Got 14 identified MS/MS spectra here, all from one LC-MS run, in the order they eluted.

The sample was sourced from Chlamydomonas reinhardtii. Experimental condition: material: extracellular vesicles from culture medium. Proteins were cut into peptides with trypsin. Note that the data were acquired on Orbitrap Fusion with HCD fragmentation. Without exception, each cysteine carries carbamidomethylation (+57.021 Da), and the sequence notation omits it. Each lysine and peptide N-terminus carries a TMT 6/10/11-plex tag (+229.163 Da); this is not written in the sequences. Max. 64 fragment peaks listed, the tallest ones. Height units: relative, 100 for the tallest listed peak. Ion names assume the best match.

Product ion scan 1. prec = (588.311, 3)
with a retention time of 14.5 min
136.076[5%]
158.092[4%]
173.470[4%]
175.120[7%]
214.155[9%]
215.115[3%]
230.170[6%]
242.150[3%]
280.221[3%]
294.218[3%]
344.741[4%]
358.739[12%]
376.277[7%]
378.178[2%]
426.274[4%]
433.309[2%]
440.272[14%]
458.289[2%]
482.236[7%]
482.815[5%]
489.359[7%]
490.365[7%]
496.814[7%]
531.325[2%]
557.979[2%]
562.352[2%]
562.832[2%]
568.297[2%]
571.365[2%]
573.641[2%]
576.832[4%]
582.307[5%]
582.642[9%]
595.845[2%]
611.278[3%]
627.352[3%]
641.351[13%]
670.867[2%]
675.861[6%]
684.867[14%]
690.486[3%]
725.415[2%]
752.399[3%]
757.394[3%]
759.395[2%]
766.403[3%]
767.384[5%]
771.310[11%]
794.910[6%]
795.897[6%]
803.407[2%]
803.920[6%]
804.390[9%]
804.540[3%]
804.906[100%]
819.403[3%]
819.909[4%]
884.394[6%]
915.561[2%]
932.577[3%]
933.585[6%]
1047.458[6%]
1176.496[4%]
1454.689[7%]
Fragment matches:
136.076,Y immonium
158.092,y1-NH3
175.120,y1
215.115,y2-NH3
230.170,intact tag
294.218,b1²⁺
358.739,b2²⁺
378.178,y3-NH3
440.272,b3²⁺
482.236,y4
496.814,b4²⁺
576.832,b5²⁺
582.307,p-H2O³⁺
582.642,p-NH3³⁺
611.278,y5
641.351,b6²⁺
675.861,b7-H2O²⁺
684.867,b7²⁺
757.394,b8-H2O²⁺
766.403,b8²⁺
771.310,y6
794.910,b9²⁺
884.394,y7
1047.458,y8
1176.496,y9
Assignment: KEYICESYGR
How sure: confident
Theoretical neutral mass: 1761.9126 Da | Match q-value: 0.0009 | Measured neutral mass: 1761.911 Da | Stretches of unproven order: none

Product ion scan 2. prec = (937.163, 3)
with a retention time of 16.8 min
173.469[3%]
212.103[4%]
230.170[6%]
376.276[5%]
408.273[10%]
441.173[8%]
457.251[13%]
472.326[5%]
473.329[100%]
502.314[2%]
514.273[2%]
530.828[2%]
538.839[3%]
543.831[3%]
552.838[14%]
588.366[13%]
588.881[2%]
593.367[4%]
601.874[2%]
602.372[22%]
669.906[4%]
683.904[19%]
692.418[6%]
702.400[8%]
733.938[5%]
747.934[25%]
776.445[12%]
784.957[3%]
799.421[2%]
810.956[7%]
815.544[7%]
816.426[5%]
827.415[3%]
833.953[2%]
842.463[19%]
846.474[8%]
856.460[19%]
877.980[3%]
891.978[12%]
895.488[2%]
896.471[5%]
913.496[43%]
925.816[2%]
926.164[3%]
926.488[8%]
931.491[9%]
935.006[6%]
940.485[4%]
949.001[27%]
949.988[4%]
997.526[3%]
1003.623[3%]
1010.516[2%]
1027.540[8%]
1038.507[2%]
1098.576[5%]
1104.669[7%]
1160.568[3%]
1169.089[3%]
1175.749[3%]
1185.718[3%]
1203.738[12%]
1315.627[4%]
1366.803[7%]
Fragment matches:
212.103,internal-NP
230.170,intact tag
376.276,y1
408.273,b3²⁺
441.173,internal-PNND
457.251,y6²⁺
473.329,y2
502.314,b5²⁺
514.273,y7²⁺
543.831,b6-H2O²⁺
552.838,b6²⁺
593.367,b7-H2O²⁺
602.372,b7²⁺
683.904,b8²⁺
702.400,y4
747.934,b9²⁺
776.445,b10²⁺
799.421,y5-NH3
815.544,b3
856.460,b11²⁺
891.978,b12²⁺
895.488,y6-H2O
896.471,y6-NH3
913.496,y6
931.491,p-NH3³⁺
940.485,b13-NH3²⁺
949.001,b13²⁺
997.526,b14²⁺
1003.623,b5
1010.516,y7-NH3
1027.540,y7
1098.576,y8
1104.669,b6
1160.568,b17-NH3²⁺
1169.089,b17²⁺
1175.749,a7
1185.718,b7-H2O
1203.738,b7
1315.627,y10
1366.803,b8
Assignment: LKDSTTVYQGCANPNNDPK
How sure: confident
Theoretical neutral mass: 2808.4685 Da | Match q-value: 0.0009 | Measured neutral mass: 2808.467 Da | Stretches of unproven order: L1-D3, S4-T5, N16-D17

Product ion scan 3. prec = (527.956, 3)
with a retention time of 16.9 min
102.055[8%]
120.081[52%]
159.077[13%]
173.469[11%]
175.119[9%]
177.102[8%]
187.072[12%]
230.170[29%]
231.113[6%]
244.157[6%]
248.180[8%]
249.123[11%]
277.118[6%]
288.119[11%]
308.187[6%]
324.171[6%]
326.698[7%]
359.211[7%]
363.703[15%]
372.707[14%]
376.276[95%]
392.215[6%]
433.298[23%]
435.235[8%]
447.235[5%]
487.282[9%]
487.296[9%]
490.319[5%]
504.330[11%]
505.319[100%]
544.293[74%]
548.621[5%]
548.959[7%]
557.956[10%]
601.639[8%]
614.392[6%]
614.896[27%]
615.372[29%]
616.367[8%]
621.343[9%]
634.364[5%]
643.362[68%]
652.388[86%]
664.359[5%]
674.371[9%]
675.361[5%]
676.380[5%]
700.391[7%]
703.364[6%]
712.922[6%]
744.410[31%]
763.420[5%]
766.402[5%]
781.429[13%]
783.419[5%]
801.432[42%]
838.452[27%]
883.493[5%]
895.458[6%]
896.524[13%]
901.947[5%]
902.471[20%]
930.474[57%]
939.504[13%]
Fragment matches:
102.055,E immonium
120.081,F immonium
159.077,internal-TG
187.072,internal-GE
230.170,intact tag
244.157,y2-H2O²⁺
249.123,internal-EF-CO
277.118,internal-EF
288.119,internal-TGE
326.698,y3²⁺
359.211,b1
376.276,y1
505.319,y2
544.293,b3
643.362,b4
652.388,y3
744.410,b5
763.420,y4-H2O
781.429,y4
783.419,b6-H2O
801.432,b6
838.452,y5
930.474,b7
939.504,y6
Assignment: EQGVTGEFEK
How sure: confident
Theoretical neutral mass: 1580.8452 Da | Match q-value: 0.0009 | Measured neutral mass: 1580.846 Da | Stretches of unproven order: Q2-G3

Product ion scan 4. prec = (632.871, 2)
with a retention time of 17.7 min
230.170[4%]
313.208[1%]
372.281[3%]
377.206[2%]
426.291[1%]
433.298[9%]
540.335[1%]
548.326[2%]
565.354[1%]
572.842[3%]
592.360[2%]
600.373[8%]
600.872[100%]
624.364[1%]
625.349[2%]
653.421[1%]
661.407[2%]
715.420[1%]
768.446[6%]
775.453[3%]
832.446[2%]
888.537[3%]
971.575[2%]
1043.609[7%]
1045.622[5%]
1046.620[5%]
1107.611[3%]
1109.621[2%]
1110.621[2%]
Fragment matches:
230.170,intact tag
377.206,b1
426.291,b2-CH4SO
433.298,y2
540.335,b3-CH4SO
548.326,y3
600.872,p-CH4SO²⁺
624.364,p-NH3²⁺
653.421,b4-CH4SO
661.407,y4
768.446,b5-CH4SO
775.453,y5
832.446,b5
888.537,y6
Assignment: M[Oxidation]INIDGK
How sure: probable
Theoretical neutral mass: 1263.7263 Da | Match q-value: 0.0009 | Measured neutral mass: 1263.727 Da | Stretches of unproven order: G6-K7

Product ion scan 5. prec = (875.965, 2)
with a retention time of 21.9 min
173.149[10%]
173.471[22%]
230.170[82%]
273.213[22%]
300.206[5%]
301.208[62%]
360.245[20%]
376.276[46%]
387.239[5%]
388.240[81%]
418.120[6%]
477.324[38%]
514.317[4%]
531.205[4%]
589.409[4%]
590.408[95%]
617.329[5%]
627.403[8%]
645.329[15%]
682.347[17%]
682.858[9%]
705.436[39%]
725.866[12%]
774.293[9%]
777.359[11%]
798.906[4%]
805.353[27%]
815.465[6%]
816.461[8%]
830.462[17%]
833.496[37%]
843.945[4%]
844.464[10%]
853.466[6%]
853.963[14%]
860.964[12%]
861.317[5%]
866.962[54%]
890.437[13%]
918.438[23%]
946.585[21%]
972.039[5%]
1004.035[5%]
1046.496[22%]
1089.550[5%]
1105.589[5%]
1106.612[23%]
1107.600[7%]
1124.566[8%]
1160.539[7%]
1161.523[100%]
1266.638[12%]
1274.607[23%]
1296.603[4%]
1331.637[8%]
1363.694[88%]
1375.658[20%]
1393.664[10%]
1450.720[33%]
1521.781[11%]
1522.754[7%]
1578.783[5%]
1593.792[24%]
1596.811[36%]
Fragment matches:
230.170,intact tag
273.213,a1
301.208,b1
360.245,a2
376.276,y1
388.240,b2
418.120,internal-PCC
477.324,y2
531.205,internal-PCCL
590.408,y3
617.329,a4
645.329,b4
682.347,y9²⁺
705.436,y4
725.866,y10²⁺
774.293,internal-PCCLQD
777.359,a5
805.353,b5
816.461,y5-NH3
833.496,y5
866.962,p-H2O²⁺
890.437,a6
918.438,b6
946.585,y6
1046.496,b7
1106.612,y7
1161.523,b8
1266.638,y8
1274.607,b9
1363.694,y9
1375.658,b10
1450.720,y10
Assignment: ASPCCLQDLTK
How sure: confident
Theoretical neutral mass: 1749.9159 Da | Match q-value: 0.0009 | Measured neutral mass: 1749.915 Da | Stretches of unproven order: none

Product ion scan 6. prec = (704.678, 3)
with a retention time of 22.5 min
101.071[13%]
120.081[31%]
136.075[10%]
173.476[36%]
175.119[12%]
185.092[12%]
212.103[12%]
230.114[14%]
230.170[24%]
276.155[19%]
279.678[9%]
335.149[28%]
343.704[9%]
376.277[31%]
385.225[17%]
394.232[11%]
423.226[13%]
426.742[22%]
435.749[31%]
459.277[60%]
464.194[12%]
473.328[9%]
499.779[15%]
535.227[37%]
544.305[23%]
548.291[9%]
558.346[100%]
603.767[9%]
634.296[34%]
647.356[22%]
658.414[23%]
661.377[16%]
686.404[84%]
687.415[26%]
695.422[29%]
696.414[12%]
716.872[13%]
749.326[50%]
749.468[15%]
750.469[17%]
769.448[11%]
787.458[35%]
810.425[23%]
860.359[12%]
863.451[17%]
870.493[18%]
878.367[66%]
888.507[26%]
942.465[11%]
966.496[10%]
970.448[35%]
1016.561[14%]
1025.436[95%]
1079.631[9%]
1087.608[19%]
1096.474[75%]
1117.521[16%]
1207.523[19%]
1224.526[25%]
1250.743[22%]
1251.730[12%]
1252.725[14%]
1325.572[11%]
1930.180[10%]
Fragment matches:
101.071,Q immonium
120.081,F immonium
175.119,y1
212.103,internal-QT-H2O
230.114,internal-QT
230.170,intact tag
335.149,y2
459.277,b3
464.194,y3
535.227,y4
558.346,b4
603.767,y10-H2O²⁺
634.296,y5
686.404,b5
749.326,y6
769.448,b6-H2O
787.458,b6
860.359,y7-H2O
870.493,b7-H2O
878.367,y7
888.507,b7
1016.561,b8
1025.436,y8
1087.608,b9
1096.474,y9
1207.523,y10-NH3
1224.526,y10
1325.572,y11
Assignment: TGAVQTTQAFEDVAECR
How sure: confident
Theoretical neutral mass: 2111.0156 Da | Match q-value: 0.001 | Measured neutral mass: 2111.012 Da | Stretches of unproven order: T1-A3

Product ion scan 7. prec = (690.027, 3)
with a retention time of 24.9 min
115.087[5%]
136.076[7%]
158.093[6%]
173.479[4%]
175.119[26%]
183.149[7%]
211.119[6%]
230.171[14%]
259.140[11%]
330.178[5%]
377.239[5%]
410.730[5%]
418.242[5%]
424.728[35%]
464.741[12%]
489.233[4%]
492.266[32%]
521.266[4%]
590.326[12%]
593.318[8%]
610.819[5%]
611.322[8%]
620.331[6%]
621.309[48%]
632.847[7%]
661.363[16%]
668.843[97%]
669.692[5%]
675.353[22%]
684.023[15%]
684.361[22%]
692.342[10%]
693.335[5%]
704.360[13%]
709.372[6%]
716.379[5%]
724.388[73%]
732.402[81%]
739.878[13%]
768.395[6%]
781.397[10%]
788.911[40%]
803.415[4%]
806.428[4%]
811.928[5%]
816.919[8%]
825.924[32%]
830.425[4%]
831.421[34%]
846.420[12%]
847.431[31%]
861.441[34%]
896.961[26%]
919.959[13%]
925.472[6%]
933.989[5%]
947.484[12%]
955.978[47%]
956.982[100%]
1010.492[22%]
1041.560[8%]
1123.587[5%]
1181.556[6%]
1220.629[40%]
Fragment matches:
136.076,Y immonium
158.093,y1-NH3
175.119,y1
230.171,intact tag
259.140,y2-NH3
330.178,y3-NH3
377.239,b1
418.242,y4
424.728,b5²⁺
464.741,b6-NH3²⁺
489.233,internal-PLYD
492.266,b2
590.326,y6
593.318,a3
610.819,y12²⁺
611.322,b8²⁺
621.309,b3
661.363,y7
668.843,b9²⁺
684.023,p-H2O³⁺
684.361,p-H2O³⁺ isotope
692.342,b4
704.360,b10²⁺
724.388,y14²⁺
732.402,y8
739.878,b11²⁺
781.397,b12-H2O²⁺
788.911,y15²⁺
816.919,b13-H2O²⁺
825.924,b13²⁺
831.421,b5-NH3
846.420,y16²⁺
847.431,y9
861.441,b14²⁺
896.961,b15²⁺
947.484,b16²⁺
1010.492,y10
1041.560,b7-NH3
1220.629,y12
Assignment: FDEARPLYDAATAAATR
How sure: confident
Theoretical neutral mass: 2067.0588 Da | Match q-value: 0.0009 | Measured neutral mass: 2067.059 Da | Stretches of unproven order: P6-L7, T12-A13

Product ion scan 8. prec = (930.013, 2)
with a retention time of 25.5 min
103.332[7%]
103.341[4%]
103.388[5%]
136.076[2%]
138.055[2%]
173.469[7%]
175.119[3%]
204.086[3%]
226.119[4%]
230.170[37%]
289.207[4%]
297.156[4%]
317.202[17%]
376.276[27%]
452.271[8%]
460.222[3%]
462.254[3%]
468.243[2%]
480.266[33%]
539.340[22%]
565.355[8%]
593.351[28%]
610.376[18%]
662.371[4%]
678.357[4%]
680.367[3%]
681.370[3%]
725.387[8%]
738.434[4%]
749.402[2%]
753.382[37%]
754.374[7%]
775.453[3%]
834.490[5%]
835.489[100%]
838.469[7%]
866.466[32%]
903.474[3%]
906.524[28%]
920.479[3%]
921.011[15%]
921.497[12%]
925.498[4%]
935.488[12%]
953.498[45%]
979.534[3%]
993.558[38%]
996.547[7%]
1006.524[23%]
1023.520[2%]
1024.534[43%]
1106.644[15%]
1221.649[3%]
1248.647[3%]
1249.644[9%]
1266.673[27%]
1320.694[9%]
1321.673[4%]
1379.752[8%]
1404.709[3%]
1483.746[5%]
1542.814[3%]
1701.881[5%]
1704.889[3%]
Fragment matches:
136.076,Y immonium
226.119,internal-PQ
230.170,intact tag
289.207,a1
297.156,internal-APQ
317.202,b1
376.276,y1
452.271,a2
460.222,internal-PQAY
462.254,b2-H2O
480.266,b2
539.340,y2
565.355,a3
593.351,b3
610.376,y3
681.370,y10-H2O²⁺
725.387,a4
738.434,y4
753.382,b4
835.489,y5
838.469,a5
866.466,b5
906.524,y6
921.011,p-H2O²⁺
921.497,p-NH3²⁺
925.498,a6
935.488,b6-H2O
953.498,b6
993.558,y7
1006.524,b7-H2O
1024.534,b7
1106.644,y8
1221.649,a9
1249.644,b9
1266.673,y9
1320.694,b10
1379.752,y10
1483.746,b11
1542.814,y11
Assignment: SYICLSAPQAYK
How sure: confident
Theoretical neutral mass: 1858.0065 Da | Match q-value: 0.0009 | Measured neutral mass: 1858.011 Da | Stretches of unproven order: none

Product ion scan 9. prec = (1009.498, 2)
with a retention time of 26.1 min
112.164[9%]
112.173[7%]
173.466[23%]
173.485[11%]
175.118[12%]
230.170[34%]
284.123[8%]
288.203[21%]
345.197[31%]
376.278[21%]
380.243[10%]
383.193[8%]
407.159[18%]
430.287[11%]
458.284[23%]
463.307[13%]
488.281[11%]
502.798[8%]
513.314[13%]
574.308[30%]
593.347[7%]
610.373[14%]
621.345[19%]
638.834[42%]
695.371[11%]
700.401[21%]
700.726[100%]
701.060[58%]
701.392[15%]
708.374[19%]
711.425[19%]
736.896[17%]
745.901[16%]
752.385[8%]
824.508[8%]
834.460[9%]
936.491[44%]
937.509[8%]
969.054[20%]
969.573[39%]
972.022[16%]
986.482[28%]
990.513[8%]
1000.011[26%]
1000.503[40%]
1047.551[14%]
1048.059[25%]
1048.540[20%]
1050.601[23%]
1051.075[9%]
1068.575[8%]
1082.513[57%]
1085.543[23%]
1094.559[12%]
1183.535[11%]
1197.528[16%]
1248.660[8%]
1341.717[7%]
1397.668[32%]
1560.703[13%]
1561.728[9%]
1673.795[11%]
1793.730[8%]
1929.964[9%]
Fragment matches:
175.118,y1
230.170,intact tag
288.203,y2
345.197,b1
430.287,a2
458.284,b2
488.281,y4
593.347,a3
621.345,b3
708.374,b4
936.491,b6
1000.503,p-H2O²⁺
1082.513,y10
1094.559,b8
1197.528,y11
1397.668,y13
1560.703,y14
1673.795,y15
Assignment: DLYSLDSAYGSEAELR
How sure: confident
Theoretical neutral mass: 2016.9843 Da | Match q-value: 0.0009 | Measured neutral mass: 2016.981 Da | Stretches of unproven order: S7-A8, Y9-E12, A13-E14

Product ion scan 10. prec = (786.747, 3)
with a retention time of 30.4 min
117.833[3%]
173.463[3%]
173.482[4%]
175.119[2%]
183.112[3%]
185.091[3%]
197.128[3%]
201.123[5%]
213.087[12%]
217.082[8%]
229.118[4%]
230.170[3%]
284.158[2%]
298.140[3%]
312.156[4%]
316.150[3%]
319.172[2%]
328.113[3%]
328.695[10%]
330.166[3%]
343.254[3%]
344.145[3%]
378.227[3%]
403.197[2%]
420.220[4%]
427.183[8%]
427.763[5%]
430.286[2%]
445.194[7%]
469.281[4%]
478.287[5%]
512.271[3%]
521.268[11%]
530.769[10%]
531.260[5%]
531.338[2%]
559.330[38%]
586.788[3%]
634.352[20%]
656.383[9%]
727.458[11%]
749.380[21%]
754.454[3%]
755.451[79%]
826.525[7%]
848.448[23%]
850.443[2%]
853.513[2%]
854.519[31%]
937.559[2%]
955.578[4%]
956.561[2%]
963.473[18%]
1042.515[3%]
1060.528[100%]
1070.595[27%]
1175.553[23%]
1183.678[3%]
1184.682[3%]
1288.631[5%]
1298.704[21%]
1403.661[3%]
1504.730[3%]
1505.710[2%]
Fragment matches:
175.119,y1
183.112,internal-VT-H2O
185.091,internal-DP-CO
197.128,internal-PV
201.123,internal-VT
213.087,internal-DP
217.082,internal-SE
229.118,internal-DL
230.170,intact tag
298.140,internal-VTD-H2O
312.156,internal-PDV
316.150,internal-VTD
319.172,y3
328.113,internal-DPD
330.166,internal-TDL
343.254,b1
344.145,internal-DLD
403.197,y4-NH3
420.220,y4
427.183,internal-DPDV
430.286,b2
445.194,internal-TDLD
512.271,internal-PVVTD
521.268,y5
530.769,y10²⁺
531.338,a3
559.330,b3
634.352,y6
656.383,b4
727.458,a5
749.380,y7
755.451,b5
826.525,a6
848.448,y8
854.519,b6
937.559,b7-H2O
963.473,y9
1042.515,y10-H2O
1060.528,y10
1070.595,b8
1175.553,y11
1183.678,b9
1184.682,b9 isotope
1288.631,y12
1298.704,b10
1403.661,y13
Assignment: LSEPVVTDLDPDVDLTTGSR
How sure: confident
Theoretical neutral mass: 2357.2165 Da | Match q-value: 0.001 | Measured neutral mass: 2357.219 Da | Stretches of unproven order: G18-S19

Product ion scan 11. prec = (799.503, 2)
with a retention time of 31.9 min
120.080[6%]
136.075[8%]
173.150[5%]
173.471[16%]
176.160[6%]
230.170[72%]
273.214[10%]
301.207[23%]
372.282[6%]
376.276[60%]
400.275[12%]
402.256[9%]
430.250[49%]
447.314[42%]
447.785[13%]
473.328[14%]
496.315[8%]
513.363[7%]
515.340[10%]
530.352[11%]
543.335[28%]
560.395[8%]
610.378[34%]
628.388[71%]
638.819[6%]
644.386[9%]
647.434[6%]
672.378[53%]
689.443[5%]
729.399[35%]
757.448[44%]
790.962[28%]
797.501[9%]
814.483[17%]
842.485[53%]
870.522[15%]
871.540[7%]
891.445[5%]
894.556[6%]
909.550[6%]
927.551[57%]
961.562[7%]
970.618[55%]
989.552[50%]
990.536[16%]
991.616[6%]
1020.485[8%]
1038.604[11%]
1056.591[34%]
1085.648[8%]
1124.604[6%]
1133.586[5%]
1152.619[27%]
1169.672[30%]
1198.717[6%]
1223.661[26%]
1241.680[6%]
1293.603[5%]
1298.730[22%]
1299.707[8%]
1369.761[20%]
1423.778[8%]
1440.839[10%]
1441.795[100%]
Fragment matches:
230.170,intact tag
372.282,a2
376.276,y1
400.275,b2
447.314,y2
513.363,b3
543.335,y8²⁺
560.395,y3
610.378,b4-H2O
628.388,b4
689.443,y4
909.550,b7
970.618,y7
1038.604,b8
1085.648,y8
1198.717,y9
Assignment: GILDPALEIAK
How sure: confident
Theoretical neutral mass: 1596.9856 Da | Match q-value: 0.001 | Measured neutral mass: 1596.991 Da | Stretches of unproven order: G1-I2, P5-L7

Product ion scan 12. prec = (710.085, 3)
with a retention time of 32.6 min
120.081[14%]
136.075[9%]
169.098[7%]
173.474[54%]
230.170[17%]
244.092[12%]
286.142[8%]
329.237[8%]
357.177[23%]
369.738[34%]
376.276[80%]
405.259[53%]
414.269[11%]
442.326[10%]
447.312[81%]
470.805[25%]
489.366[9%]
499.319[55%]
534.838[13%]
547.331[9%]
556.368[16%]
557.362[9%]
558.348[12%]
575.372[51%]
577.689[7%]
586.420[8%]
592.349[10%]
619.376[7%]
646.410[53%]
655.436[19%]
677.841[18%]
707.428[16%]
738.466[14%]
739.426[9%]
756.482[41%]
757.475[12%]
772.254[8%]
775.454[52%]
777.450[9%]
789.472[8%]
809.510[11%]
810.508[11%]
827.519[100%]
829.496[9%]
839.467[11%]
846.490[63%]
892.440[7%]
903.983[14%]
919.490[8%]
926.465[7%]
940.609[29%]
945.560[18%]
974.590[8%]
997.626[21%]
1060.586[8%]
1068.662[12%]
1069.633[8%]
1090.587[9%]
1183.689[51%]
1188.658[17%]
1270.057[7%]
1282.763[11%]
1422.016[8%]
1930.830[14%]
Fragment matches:
230.170,intact tag
244.092,internal-GAD
286.142,internal-ADV
329.237,b1
357.177,internal-LGAD
376.276,y1
442.326,b2
447.312,y2
556.368,b3
557.362,y3-H2O
558.348,y3-NH3
575.372,y3
646.410,y4
655.436,b4
738.466,b5-H2O
756.482,b5
775.454,y5
809.510,b6-H2O
810.508,b6-H2O isotope
827.519,b6
846.490,y6
940.609,b7
945.560,y7
997.626,b8
1060.586,y8
1068.662,b9
1183.689,b10
1188.658,y10
1282.763,b11
Assignment: VLNVTALGADVAEAQAK
How sure: confident
Theoretical neutral mass: 2127.2305 Da | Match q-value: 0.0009 | Measured neutral mass: 2127.233 Da | Stretches of unproven order: none

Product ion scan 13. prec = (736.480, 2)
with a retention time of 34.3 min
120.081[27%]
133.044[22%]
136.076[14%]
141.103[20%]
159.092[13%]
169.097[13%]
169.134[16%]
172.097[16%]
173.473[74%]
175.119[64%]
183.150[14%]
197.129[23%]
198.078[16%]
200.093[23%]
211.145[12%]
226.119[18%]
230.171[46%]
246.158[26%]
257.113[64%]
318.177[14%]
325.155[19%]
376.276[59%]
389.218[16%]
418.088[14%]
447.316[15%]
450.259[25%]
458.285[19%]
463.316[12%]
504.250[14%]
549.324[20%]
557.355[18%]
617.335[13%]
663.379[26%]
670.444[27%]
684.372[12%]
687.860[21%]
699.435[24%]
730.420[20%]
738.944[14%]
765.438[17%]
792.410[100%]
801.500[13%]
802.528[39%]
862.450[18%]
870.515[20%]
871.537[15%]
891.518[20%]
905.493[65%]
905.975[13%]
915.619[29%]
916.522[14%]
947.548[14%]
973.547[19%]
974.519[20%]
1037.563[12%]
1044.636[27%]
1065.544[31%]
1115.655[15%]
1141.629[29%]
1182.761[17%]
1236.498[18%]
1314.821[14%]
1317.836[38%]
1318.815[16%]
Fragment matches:
230.171,intact tag
376.276,y1
458.285,b2
557.355,b3
670.444,b4
802.528,y5
870.515,b6
915.619,y6
Assignment: EVVLAEILK
How sure: probable
Theoretical neutral mass: 1470.9427 Da | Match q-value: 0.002 | Measured neutral mass: 1470.945 Da | Stretches of unproven order: E1-V2, A5-E6

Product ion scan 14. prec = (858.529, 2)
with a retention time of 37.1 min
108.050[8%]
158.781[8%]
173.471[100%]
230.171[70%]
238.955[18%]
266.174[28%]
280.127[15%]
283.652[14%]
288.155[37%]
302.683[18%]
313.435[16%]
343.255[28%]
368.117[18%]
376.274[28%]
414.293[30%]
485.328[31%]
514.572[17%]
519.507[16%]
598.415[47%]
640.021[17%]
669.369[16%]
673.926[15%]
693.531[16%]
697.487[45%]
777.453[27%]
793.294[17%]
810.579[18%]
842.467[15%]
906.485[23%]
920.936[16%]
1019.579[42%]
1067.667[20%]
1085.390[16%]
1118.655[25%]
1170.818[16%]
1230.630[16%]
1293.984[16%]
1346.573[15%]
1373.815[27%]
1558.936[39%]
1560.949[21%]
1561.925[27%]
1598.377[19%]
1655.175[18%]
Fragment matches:
230.171,intact tag
343.255,b1
376.274,y1
414.293,b2
485.328,b3
598.415,b4
697.487,b5
777.453,y4
810.579,b6
906.485,y5
1019.579,y6
1067.667,b8
1118.655,y7
1373.815,y10
Assignment: LAALVIEQLCK
How sure: confident
Theoretical neutral mass: 1715.0421 Da | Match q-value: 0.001 | Measured neutral mass: 1715.043 Da | Stretches of unproven order: L9-C10